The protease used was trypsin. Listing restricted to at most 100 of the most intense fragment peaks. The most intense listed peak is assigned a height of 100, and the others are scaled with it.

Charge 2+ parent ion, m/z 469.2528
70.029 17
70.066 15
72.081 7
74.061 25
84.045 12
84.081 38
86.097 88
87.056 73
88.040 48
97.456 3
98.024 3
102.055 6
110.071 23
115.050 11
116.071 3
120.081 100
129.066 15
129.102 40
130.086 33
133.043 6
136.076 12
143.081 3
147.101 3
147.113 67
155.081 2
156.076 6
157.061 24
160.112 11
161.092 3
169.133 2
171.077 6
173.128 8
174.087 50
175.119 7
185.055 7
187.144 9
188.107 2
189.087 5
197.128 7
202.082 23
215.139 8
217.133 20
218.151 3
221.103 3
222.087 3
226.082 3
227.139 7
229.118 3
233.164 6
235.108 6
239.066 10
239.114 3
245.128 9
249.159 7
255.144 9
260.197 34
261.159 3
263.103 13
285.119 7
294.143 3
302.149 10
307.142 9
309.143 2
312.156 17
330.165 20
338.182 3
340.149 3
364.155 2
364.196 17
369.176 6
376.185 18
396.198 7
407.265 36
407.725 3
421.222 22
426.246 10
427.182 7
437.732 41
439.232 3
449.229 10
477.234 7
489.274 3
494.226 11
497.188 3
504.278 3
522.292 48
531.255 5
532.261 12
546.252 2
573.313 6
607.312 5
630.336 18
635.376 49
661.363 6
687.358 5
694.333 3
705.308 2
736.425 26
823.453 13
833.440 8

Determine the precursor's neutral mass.
(m/z − 1.00728) × 2 = 936.491 Da.

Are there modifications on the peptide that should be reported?
No.

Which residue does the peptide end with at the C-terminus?
K, that is, lysine.

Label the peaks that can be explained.
74.061: imm T; 84.081: imm K-17; 86.097: imm L/I; 87.056: a1; 88.040: imm D; 120.081: imm F; 129.102: y1-18; 130.086: y1-17; 147.113: y1; 161.092: int ST-28; 171.077: int ST-18; 174.087: a2; 185.055: b2-17; 187.144: int TL-28; 189.087: int ST; 197.128: int TL-18; 202.082: b2; 215.139: int TL; 229.118: int LD; 233.164: int FL-28; 235.108: int DF-28; 260.197: y2; 261.159: int FL; 263.103: int DF; 285.119: b3-18; 312.156: int TLD-18; 330.165: int TLD; 376.185: int LDF; 407.265: y3; 477.234: int TLDF; 504.278: y4-18; 522.292: y4; 635.376: y5; 736.425: y6; 823.453: y7

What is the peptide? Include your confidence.
NSTLDFLK (0.99)

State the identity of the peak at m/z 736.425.
m/z 736.425, ion y6, the last 6 residues (TLDFLK), charge 1+.

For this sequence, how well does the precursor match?
Computed m/z 469.2531, giving -0.6 ppm error.